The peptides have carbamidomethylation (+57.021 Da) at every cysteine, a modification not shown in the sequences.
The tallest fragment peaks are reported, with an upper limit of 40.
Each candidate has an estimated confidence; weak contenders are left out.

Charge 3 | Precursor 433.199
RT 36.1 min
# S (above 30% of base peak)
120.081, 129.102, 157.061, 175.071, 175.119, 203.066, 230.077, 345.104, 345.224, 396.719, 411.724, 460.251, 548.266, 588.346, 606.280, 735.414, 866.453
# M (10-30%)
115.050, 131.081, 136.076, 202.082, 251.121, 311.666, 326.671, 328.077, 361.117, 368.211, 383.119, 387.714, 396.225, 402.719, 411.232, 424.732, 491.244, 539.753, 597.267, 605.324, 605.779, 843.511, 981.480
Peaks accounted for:
y4 460.251
y3 345.224
y6 735.414
y5 588.346
imm(F) 120.081
internal DN 230.077
a2 175.071
y9²⁺ 548.266
y1 175.119
b2 203.066
y7 866.453
y10²⁺ 13C 606.280
internal DND 345.104
y10²⁺ 605.779
y8²⁺ 491.244
y6²⁺ 368.211
internal NDM 361.117
y9-NH3²⁺ 539.753
y8 981.480
internal DN-CO 202.082
y10-NH3²⁺ 597.267
Candidate peptides:
- SDNDMFKDGLR: secure, 99%
Modifications: none; Calculated mass: 1296.5769 Da; Bonds covered: 9 of 10; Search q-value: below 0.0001; Protein match: Rab GTPase-binding effector protein 1 (RABEP1, Q15276); Observed mass: 1296.575 Da; Order taken from the database: G9-L10

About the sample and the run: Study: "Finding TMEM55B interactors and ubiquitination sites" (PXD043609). The sample is from Homo sapiens. Peptides were generated by digestion with trypsin. Instrument: Orbitrap Fusion Lumos (fragmentation by HCD).